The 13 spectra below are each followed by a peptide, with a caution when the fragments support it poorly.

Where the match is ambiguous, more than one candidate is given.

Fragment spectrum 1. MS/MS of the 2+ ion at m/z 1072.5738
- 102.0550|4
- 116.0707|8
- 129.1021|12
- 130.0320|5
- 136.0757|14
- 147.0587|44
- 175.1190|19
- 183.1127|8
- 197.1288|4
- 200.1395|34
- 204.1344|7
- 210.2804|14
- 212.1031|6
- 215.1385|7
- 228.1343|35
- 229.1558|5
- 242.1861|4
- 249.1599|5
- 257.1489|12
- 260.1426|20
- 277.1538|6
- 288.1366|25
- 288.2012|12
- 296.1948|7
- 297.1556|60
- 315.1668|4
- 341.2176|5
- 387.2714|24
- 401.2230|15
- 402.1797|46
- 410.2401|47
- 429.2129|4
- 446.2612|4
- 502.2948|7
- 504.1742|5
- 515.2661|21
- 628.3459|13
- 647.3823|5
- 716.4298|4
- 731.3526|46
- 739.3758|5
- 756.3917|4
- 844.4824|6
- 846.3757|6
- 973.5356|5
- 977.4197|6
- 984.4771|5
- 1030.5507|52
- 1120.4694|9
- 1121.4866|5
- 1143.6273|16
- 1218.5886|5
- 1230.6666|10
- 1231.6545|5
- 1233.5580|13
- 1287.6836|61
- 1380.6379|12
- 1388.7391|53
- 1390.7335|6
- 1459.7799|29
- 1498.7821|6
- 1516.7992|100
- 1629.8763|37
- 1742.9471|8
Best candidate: NIC[+71.0371]LLGATGSIGEQTLDVLR [0.90]
Species: Bacillus subtilis
Fragment annotation:
  102.06 immonium E
  175.12 y_1
  197.13 internal TL-H2O
  200.14 a_2
  215.14 internal TL
  228.13 b_2
  260.14 internal IC[+71.0371]-CO
  288.14 internal IC[+71.0371]
  288.20 y_2
  315.17 internal GSIG
  387.27 y_3
  401.22 internal IC[+71.0371]L
  402.18 b_3
  502.29 y_4
  515.27 b_4
  628.35 b_5
  716.43 y_6
  739.38 b_7-NH3
  844.48 y_7
  973.54 y_8
  984.48 b_10-NH3
  1030.55 y_9
  1143.63 y_10
  1230.67 y_11
  1287.68 y_12
  1388.74 y_13
  1459.78 y_14
  1498.78 y_15-H2O
  1516.80 y_15
  1629.88 y_16
  1742.95 y_17

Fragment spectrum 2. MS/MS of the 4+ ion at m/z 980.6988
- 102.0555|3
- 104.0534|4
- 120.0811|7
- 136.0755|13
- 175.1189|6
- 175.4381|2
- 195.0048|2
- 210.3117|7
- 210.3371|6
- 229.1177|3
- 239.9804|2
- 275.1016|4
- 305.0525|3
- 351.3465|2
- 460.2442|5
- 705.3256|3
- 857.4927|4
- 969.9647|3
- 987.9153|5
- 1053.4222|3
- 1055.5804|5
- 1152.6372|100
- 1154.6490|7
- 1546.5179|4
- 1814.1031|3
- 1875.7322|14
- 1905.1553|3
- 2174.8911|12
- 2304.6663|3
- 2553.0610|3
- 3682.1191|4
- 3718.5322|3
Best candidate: EREAGNDEAHLM[Oxidation]DEDFVEALEYGMPPTGGLGIGIDR [0.60]
Fragment annotation:
  102.06 a_1
  104.05 immonium M
  120.08 immonium F
  136.08 immonium Y
  175.12 y_1
  229.12 internal VE
  460.24 y_4
  857.49 y_9
  987.92 b_17++
  1055.58 y_11
  1152.64 y_12
  1875.73 b_16
  2174.89 b_19

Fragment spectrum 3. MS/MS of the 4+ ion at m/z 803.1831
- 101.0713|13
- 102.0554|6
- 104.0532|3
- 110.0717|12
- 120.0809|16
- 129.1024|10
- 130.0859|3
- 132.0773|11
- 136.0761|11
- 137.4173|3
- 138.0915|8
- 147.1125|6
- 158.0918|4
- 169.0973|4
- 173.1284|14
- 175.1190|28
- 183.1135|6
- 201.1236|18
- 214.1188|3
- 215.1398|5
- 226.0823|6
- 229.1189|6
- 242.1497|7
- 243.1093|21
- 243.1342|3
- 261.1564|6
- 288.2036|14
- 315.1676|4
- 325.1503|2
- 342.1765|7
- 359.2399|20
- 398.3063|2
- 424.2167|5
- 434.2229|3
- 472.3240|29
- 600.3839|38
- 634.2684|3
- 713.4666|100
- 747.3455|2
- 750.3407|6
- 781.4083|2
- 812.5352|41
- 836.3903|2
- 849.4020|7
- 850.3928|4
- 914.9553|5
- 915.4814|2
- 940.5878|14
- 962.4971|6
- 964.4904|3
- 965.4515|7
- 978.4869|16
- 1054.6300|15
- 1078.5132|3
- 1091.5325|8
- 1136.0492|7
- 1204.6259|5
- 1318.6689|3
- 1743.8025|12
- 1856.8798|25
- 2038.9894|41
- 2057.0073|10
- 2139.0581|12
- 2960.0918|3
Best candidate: TFTREDVIEINC[+71.0371]HGGIVTVNQVLQLALR [0.90]
Species: Bacillus subtilis
Fragment annotation:
  101.07 immonium Q
  102.06 immonium E
  110.07 immonium H
  120.08 immonium F
  158.09 y_1-NH3
  173.13 internal VT-CO
  175.12 y_1
  183.11 internal VT-H2O
  201.12 internal VT
  214.12 internal VN
  215.14 internal IE-CO
  242.15 internal LQ
  243.11 internal NQ
  243.13 internal IE
  288.20 y_2
  315.17 internal TVN
  342.18 internal VNQ
  359.24 y_3
  472.32 y_4
  600.38 y_5
  713.47 y_6
  750.34 b_6
  812.54 y_7
  849.40 b_7
  940.59 y_8
  962.50 b_8
  978.49 b_17++
  1054.63 y_9
  1091.53 b_9
  1204.63 b_10
  1318.67 b_11
  1743.80 b_15
  1856.88 b_16
  2038.99 b_18-H2O
  2057.01 b_18
  2139.06 b_19-NH3

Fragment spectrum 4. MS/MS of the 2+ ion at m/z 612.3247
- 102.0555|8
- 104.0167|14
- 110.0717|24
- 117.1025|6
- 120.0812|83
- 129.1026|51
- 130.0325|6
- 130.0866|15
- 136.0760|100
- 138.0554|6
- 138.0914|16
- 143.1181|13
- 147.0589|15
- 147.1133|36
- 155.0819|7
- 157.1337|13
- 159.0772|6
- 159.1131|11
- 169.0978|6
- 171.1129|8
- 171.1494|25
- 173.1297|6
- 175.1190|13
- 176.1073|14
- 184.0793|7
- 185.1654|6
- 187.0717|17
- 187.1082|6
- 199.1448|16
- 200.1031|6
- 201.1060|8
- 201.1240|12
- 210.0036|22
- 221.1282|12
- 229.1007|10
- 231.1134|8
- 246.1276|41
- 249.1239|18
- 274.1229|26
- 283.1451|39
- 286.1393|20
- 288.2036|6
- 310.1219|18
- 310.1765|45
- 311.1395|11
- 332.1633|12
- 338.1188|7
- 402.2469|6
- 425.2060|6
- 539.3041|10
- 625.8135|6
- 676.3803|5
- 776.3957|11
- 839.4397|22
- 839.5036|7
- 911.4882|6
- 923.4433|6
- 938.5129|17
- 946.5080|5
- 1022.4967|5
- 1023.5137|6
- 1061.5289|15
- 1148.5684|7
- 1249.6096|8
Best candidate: DAVVYQIYPR [0.99]
Mods: none
Elemental formula: C57H86N14O16
Precursor mass error: +0.2 ppm
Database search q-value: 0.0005
Species: Bacillus subtilis
Fragment annotation:
  136.08 immonium Y
  159.08 a_2
  175.12 y_1
  187.07 b_2
  286.14 b_3
  676.38 y_5
  839.44 y_6
  938.51 y_7

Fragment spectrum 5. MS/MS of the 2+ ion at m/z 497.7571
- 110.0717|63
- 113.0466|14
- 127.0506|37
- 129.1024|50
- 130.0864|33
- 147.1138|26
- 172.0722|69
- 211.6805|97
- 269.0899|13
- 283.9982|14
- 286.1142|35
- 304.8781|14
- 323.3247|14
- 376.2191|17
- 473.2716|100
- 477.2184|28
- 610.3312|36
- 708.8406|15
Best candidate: GNNVHPGTAK [0.99]
Mods: none
Elemental formula: C41H67N15O14
Precursor mass error: +0.5 ppm
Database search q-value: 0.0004
Species: Bacillus subtilis
Fragment annotation:
  110.07 immonium H
  129.10 y_1-H2O
  130.09 y_1-NH3
  147.11 y_1
  172.07 b_2
  269.09 b_3-NH3
  286.11 b_3
  376.22 y_4
  473.27 y_5
  610.33 y_6

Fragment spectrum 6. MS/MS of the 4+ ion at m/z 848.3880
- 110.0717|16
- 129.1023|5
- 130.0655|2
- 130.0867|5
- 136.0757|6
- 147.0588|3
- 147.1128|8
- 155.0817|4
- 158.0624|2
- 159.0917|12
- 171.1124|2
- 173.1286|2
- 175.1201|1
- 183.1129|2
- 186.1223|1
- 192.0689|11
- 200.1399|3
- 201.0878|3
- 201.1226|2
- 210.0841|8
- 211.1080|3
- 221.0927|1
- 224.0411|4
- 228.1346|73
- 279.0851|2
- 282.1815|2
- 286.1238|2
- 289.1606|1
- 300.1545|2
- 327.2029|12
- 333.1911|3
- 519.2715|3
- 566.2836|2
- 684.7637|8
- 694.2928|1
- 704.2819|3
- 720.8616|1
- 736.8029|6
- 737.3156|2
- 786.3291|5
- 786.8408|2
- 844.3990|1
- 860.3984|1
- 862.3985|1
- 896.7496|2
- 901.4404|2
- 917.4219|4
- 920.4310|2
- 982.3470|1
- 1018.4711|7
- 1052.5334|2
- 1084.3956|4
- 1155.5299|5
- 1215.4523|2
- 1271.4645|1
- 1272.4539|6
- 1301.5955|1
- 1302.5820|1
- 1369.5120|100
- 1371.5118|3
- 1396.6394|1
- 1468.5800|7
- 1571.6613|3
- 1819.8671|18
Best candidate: GYTC[+71.0371]HAPQYEGHGVPPEELVHTGPEDWWK [0.90]
Species: Bacillus subtilis
Fragment annotation:
  110.07 immonium H
  129.10 y_1-H2O
  130.09 y_1-NH3
  136.08 immonium Y
  147.11 y_1
  159.09 immonium W
  221.09 b_2
  333.19 y_2
  519.27 y_3
  566.28 internal PPEEL
  704.28 b_6
  736.80 b_13++
  786.33 b_14++
  844.40 b_23+++
  860.40 y_6
  901.44 y_15-H2O++
  917.42 y_7
  1018.47 y_8
  1155.53 y_9
  1571.66 b_14
  1819.87 y_15

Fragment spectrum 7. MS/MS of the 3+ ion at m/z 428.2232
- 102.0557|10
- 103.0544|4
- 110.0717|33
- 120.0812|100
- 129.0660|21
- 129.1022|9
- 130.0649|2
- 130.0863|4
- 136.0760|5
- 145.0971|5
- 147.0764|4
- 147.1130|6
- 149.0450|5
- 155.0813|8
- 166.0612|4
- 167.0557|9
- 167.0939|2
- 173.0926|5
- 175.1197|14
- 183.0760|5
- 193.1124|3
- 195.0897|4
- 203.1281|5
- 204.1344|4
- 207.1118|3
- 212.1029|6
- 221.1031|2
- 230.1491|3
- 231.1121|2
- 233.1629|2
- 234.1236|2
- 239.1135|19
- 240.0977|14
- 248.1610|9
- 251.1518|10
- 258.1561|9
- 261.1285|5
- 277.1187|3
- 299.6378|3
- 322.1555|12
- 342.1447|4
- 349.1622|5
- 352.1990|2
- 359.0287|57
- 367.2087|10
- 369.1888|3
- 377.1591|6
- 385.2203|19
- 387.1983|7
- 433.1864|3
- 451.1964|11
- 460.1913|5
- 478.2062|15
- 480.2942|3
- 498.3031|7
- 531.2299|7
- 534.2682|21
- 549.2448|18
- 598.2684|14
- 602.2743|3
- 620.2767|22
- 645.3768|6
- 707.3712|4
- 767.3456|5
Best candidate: EAGHTAAFIHTK [0.90]
Mods: none
Elemental formula: C57H87N17O17
Precursor mass error: +0.9 ppm
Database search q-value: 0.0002
Species: Bacillus subtilis
Fragment annotation:
  102.06 a_1
  110.07 immonium H
  120.08 immonium F
  129.07 internal AG
  129.10 y_1-H2O
  130.09 y_1-NH3
  147.11 y_1
  167.09 internal GH-CO
  173.09 a_2
  183.08 b_2-H2O
  193.11 y_3++
  195.09 internal GH
  221.10 internal HT-H2O
  230.15 y_2-H2O
  239.11 internal HT
  240.10 b_3-H2O
  248.16 y_2
  251.15 internal IH
  352.20 internal IHT
  367.21 y_3-H2O
  377.16 b_4-H2O
  385.22 y_3
  478.21 b_5-H2O
  480.29 y_4-H2O
  498.30 y_4
  549.24 b_6-H2O
  620.28 b_7-H2O
  645.38 y_5
  767.35 b_8-H2O

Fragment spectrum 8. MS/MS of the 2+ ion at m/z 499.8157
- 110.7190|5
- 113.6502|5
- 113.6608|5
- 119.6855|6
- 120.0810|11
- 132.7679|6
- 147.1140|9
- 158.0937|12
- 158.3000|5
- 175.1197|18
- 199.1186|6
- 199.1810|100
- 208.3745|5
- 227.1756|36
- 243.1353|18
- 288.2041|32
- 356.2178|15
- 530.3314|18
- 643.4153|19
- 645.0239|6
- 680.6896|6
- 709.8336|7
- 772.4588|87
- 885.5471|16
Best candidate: LLELLELR [0.99]
Mods: none
Elemental formula: C46H83N11O13
Precursor mass error: -0.3 ppm
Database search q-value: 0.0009
Species: Bacillus subtilis
Fragment annotation:
  158.09 y_1-NH3
  175.12 y_1
  199.18 a_2
  227.18 b_2
  243.14 internal LE
  288.20 y_2
  356.22 b_3
  530.33 y_4
  643.42 y_5
  772.46 y_6
  885.55 y_7

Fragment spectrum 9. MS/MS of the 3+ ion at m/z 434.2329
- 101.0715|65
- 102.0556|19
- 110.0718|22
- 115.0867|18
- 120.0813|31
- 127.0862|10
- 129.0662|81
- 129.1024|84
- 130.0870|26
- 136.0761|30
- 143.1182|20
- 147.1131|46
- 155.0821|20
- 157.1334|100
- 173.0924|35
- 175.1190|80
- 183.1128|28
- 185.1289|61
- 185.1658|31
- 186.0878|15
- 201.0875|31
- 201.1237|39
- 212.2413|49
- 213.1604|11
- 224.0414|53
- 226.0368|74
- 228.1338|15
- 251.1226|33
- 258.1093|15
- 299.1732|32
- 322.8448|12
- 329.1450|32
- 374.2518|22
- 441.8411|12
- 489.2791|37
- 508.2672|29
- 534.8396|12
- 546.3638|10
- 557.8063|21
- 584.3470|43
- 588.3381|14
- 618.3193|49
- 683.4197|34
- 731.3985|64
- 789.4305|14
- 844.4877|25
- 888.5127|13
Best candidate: GAAEQILEDAKR [0.99]
Mods: none
Elemental formula: C54H93N17O20
Precursor mass error: -1.1 ppm
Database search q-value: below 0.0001
Species: Bacillus subtilis
Fragment annotation:
  101.07 a_2
  102.06 immonium E
  129.07 b_2
  175.12 y_1
  329.15 b_4
  374.25 y_3
  489.28 y_4
  618.32 y_5
  731.40 y_6
  844.49 y_7

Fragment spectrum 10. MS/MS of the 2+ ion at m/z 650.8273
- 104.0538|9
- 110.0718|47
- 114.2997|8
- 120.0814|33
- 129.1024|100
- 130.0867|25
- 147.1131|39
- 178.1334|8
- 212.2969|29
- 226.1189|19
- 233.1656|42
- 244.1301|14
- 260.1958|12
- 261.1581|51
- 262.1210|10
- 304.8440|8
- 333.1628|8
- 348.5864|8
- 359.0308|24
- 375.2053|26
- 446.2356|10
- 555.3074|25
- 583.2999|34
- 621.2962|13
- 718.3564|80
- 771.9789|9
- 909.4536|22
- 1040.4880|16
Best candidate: LFNAHPTGAMNK [0.99]
Mods: none
Elemental formula: C57H89N17O16S
Precursor mass error: +0.5 ppm
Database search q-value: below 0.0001
Species: Bacillus subtilis
Fragment annotation:
  104.05 immonium M
  110.07 immonium H
  120.08 immonium F
  129.10 y_1-H2O
  130.09 y_1-NH3
  147.11 y_1
  233.17 a_2
  244.13 y_2-NH3
  261.16 b_2
  375.21 b_3
  446.24 b_4
  583.30 b_5
  621.30 y_6
  718.36 y_7
  909.45 b_9
  1040.49 b_10

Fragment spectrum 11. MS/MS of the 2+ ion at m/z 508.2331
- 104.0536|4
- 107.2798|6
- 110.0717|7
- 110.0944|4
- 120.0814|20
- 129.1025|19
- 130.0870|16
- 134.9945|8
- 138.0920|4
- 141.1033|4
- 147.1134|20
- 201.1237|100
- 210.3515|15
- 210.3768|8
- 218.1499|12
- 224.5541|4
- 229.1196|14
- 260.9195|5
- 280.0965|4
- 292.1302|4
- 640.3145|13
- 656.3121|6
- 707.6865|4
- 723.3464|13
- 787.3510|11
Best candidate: DLM[Oxidation]MSGFAK [0.60]; or DLMM[Oxidation]SGFAK [0.35]
The site of the modification is ambiguous.
Species: Bacillus subtilis
Fragment annotation for the first candidate:
  104.05 immonium M
  120.08 immonium F
  129.10 y_1-H2O
  130.09 y_1-NH3
  147.11 y_1
  201.12 a_2
  218.15 y_2
  229.12 b_2
  292.13 internal SGF
  640.31 y_6
  787.35 y_7

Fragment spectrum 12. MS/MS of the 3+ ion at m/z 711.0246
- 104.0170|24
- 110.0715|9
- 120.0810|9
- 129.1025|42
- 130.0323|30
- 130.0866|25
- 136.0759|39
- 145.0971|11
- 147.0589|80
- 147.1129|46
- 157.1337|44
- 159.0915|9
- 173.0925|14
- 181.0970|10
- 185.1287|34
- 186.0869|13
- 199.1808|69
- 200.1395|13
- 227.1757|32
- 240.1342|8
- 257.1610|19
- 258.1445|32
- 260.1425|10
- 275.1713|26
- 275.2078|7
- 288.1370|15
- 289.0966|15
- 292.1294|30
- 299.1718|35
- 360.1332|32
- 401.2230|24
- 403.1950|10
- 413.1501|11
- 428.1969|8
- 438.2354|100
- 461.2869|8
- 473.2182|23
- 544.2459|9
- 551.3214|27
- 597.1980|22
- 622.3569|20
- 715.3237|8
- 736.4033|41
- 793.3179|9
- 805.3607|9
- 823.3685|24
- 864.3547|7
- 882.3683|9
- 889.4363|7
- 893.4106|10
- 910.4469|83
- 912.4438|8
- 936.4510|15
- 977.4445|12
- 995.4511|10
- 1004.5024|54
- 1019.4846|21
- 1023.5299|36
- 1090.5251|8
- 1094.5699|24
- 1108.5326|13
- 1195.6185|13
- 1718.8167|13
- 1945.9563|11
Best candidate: ILC[+71.0371]GYSDITALC[+71.0371]NAIYQK [0.90]
Species: Bacillus subtilis
Fragment annotation:
  129.10 y_1-H2O
  130.09 y_1-NH3
  136.08 immonium Y
  145.10 internal TA-CO
  147.11 y_1
  157.13 internal AL-CO
  173.09 internal TA
  185.13 internal AL
  186.09 internal NA
  199.18 a_2
  227.18 b_2
  257.16 y_2-H2O
  258.14 y_2-NH3
  260.14 internal LC[+71.0371]-CO
  275.17 y_2
  288.14 internal LC[+71.0371]
  289.10 internal C[+71.0371]N
  292.13 internal YQ
  299.17 internal NAI
  360.13 internal C[+71.0371]NA
  401.22 b_3
  438.24 y_3
  473.22 internal ALC[+71.0371]N
  551.32 y_4
  622.36 y_5
  736.40 y_6
  805.36 b_7-H2O
  823.37 b_7
  910.45 y_7
  936.45 b_8
  1019.48 b_9-H2O
  1023.53 y_8
  1090.53 b_10-H2O
  1094.57 y_9
  1108.53 b_10
  1195.62 y_10

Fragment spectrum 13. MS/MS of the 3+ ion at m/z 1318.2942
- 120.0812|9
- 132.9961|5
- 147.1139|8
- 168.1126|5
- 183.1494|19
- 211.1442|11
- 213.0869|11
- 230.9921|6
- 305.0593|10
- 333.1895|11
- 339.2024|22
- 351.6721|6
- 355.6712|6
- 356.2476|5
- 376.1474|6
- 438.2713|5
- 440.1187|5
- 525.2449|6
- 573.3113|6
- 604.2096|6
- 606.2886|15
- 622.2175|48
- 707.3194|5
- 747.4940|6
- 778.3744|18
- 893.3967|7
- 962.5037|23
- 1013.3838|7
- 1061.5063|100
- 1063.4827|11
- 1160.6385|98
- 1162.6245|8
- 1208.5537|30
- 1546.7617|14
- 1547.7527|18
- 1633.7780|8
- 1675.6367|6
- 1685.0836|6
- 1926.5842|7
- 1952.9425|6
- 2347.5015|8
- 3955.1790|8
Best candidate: TTGQHPGGIIVVPDYMDIYDFSPIQFPADATGSEWK [0.90]
Mods: none
Elemental formula: C181H262N42O56S
Precursor mass error: -1.5 ppm
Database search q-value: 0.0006
Species: Bacillus subtilis
Fragment annotation:
  120.08 immonium F
  147.11 y_1
  183.15 internal PI-CO
  211.14 internal PI
  213.09 internal PD
  333.19 y_2
  339.20 internal PIQ
  376.15 internal PDY
  438.27 internal PGGII
  525.24 b_5
  606.29 y_5
  622.22 internal PDYMD
  778.37 y_7
  893.40 y_8
  962.50 b_10
  1061.51 y_10
  1160.64 b_12
  1208.55 y_11
  1546.76 y_14
  1547.75 y_14 M+1
  1633.78 y_15

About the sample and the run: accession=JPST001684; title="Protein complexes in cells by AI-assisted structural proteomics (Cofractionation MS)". Material from Bacillus subtilis subsp. subtilis str. 168 was analysed. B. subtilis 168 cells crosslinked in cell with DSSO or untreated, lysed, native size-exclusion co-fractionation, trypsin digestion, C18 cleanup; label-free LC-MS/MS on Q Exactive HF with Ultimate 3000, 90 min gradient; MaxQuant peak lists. The protease here was trypsin.